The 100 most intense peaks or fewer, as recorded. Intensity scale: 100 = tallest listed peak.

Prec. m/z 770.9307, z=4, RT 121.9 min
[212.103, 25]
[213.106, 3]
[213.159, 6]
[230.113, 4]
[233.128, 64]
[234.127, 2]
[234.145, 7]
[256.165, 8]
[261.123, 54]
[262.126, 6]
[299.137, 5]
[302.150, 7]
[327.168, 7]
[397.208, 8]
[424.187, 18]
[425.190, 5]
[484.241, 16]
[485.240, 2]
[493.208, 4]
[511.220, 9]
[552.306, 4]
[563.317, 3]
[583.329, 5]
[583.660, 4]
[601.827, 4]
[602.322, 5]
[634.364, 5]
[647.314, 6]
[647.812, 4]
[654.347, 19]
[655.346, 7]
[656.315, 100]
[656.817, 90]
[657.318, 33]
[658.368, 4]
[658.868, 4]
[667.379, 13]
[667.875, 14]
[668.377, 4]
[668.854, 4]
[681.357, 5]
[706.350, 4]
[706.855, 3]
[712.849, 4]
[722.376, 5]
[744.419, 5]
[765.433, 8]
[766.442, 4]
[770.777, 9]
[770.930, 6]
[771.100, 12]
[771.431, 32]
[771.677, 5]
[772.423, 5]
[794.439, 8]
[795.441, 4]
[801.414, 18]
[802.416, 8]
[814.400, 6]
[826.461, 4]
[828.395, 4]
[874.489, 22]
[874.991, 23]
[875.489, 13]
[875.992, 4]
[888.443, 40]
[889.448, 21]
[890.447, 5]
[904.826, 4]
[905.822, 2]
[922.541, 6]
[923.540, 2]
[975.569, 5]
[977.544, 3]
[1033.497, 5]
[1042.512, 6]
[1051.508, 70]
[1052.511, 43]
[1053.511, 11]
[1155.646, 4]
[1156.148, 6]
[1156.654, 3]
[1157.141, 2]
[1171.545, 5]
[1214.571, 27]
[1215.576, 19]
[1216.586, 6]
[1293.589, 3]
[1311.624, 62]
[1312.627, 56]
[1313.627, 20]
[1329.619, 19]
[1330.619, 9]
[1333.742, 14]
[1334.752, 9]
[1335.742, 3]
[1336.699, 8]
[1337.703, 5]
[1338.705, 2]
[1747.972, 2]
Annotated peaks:
874.991	b16²⁺ M+1
874.489	b16²⁺
1333.742	b12
667.875	b12²⁺ M+1
667.379	b12²⁺
875.489	b16²⁺ M+2
1334.752	b12 M+1
794.439	y6
256.165	b2
770.930	precursor⁴⁺
922.541	y7
1156.148	y21²⁺ M+1
583.329	b16³⁺
602.322	b11-NH3²⁺
744.419	b14²⁺
681.357	y5
634.364	b5
583.660	b16³⁺ M+1
658.868	b12-NH3²⁺
668.377	b12²⁺ M+2
552.306	y4
658.368	b12-H2O²⁺
904.826	y24³⁺
1155.646	y21²⁺
601.827	b11-H2O²⁺
875.992	b16²⁺ M+3
795.441	y6 M+1
1156.654	y21²⁺ M+2
923.540	y7 M+1
1747.972	b16
Call: [Carbamyl]-VILHQHPPGPTIPGFLPNSLKLETYLR
Confidence in the match: toss-up

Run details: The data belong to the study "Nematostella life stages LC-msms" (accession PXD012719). The analysed material came from Nematostella vectensis. Digestion protease: trypsin. Instrument: Q Exactive, HCD.